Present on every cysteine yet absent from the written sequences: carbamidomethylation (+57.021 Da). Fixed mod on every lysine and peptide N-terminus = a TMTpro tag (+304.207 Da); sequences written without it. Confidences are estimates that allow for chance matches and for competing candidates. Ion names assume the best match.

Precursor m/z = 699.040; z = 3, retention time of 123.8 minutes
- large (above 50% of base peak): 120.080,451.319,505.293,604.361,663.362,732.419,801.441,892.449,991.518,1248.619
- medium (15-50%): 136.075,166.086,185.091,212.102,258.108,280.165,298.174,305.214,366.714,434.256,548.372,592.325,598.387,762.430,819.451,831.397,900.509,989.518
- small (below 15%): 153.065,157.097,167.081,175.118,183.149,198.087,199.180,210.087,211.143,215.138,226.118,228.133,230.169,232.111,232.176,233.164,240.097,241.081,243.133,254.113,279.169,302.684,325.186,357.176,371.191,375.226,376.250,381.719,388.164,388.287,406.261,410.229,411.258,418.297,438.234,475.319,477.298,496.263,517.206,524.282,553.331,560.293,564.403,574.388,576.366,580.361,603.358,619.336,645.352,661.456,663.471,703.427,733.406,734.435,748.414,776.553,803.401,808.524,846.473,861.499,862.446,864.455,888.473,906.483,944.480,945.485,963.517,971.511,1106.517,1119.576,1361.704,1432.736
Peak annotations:
166.09: y1
279.17: y2
434.26: b1
505.29: b2
604.36: b3
732.42: b4
892.45: b5
991.52: b6
1119.58: b7
1248.62: b8
1361.70: b9
1432.74: b10
406.26: a1
477.30: a2
576.37: a3
864.46: a5
963.52: a6
157.10: int SP-CO
167.08: int SP-H2O
185.09: int SP
215.14: int EL-CO
228.13: int VQ
240.10: int QE-H2O
243.13: int EL
258.11: int QE
280.17: int PSL-H2O
298.17: int PSL
357.18: int VQE
371.19: int QEL
388.16: int VQC
411.26: int PSLL
517.21: int CVQE
120.08: F immonium
305.21: intact tag
Best match: EAVQCVQELASPSLLF - almost certain, 99%
PTMs: only the fixed ones
Elemental formula: C87[13C]7H152N20[15N]2O29S
Monoisotopic mass: 2094.0992 Da
Share of listed intensity explained: 48%
Cleavages seen: 12 of 15

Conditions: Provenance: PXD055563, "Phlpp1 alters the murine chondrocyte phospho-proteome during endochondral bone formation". Sampled organism(s): Mus musculus. Digestion protease: trypsin. Run on Orbitrap Fusion Lumos.